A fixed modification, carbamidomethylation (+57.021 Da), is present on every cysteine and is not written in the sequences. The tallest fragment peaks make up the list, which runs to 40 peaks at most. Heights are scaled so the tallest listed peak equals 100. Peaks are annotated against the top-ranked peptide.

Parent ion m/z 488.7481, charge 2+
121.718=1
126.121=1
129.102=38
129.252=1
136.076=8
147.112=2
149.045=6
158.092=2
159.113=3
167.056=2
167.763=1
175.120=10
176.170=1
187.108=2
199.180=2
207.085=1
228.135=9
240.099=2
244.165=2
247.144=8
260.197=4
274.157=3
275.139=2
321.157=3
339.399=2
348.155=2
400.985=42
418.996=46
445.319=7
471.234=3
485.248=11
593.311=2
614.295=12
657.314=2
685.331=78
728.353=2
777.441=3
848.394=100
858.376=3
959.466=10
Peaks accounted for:
y1+	175.120
y3+	485.248
y4+	614.295
y5+	685.331
y6+	848.394
y1-NH3+	158.092
y2-NH3+	321.157
b2-H2O+	274.157
b2-NH3+	275.139
internal AEF	348.155
immonium Y	136.076
Peptide call: KYAEFYR
Chance of being right: 0.99
Modifications: none
Elemental formula: C47H65N11O12
Calculated monoisotopic mass: 975.4814 Da
Intensity explained: 53%
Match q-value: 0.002
Observed mass: 975.482 Da
Order not shown by the fragments: F5-Y6

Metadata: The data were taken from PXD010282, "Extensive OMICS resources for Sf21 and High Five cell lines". Species in the dataset: Spodoptera frugiperda and Trichoplusia ni. Enzymatic digestion was performed using trypsin. Fragment m/z values are singly charged equivalents where a charge could be assigned, and as recorded otherwise.